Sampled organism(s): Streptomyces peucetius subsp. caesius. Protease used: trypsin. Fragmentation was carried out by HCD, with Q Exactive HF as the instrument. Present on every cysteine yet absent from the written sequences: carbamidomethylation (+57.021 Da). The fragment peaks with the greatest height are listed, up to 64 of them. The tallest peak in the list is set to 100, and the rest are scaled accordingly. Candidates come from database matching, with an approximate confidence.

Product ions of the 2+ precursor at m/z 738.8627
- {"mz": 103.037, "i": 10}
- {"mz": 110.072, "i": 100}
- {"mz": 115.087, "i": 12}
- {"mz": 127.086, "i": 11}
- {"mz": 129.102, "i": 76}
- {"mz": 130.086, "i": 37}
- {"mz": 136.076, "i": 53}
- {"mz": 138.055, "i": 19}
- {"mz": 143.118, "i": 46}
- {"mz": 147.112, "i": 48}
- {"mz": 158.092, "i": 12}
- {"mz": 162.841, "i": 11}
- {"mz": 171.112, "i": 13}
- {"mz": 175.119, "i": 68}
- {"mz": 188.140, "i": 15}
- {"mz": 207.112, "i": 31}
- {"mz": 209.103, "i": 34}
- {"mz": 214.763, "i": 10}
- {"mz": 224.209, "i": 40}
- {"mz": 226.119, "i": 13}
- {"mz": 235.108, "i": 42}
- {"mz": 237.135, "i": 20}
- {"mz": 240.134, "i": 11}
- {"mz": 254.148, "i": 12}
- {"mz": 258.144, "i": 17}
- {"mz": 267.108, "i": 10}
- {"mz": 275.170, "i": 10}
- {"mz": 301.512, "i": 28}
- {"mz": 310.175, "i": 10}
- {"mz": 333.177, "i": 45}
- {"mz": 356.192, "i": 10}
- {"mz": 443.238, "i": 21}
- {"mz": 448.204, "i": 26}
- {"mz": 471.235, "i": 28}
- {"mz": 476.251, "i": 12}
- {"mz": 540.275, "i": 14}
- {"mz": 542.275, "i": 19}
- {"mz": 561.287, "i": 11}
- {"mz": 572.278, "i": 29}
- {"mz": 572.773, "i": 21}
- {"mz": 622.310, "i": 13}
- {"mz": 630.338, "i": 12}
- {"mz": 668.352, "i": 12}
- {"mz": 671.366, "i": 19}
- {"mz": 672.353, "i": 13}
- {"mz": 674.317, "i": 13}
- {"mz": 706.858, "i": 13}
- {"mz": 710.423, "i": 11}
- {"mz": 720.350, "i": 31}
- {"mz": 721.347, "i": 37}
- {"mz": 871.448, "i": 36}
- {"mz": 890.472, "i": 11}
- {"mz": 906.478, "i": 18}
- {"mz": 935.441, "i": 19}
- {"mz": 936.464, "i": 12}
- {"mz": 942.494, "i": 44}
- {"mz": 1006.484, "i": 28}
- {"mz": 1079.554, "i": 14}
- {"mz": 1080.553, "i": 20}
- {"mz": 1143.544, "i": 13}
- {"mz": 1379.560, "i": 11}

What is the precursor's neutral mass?
With 1.00728 as the proton mass, (m/z − 1.00728) × 2 = 1475.711 Da.

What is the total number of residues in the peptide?
14 residues long.

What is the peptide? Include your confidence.
AYVHAGM(ox)VALDGEK (99%)

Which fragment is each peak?
110.072: H immonium; 129.102: y1-H2O; 130.086: y1-NH3; 136.076: Y immonium; 147.112: y1; 207.112: a2; 235.108: b2; 258.144: y2-H2O; 333.177: y3; 443.238: a4; 448.204: y4; 471.235: b4; 540.275: y11-CH4SO^2+; 542.275: b5; 561.287: y5; 572.278: y11^2+; 572.773: b11^2+; 706.858: precursor-CH4SO^2+; 871.448: y9-CH4SO; 935.441: y9; 942.494: y10-CH4SO; 1006.484: y10; 1079.554: y11-CH4SO; 1080.553: b11-CH4SO; 1143.544: y11

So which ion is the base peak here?
That's H immonium at m/z 110.072, in other words the immonium ion of histidine.

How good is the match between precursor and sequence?
From the calculated m/z, 738.8612, an error of +2.0 ppm follows.

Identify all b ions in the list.
b2, b4, b5 and b11.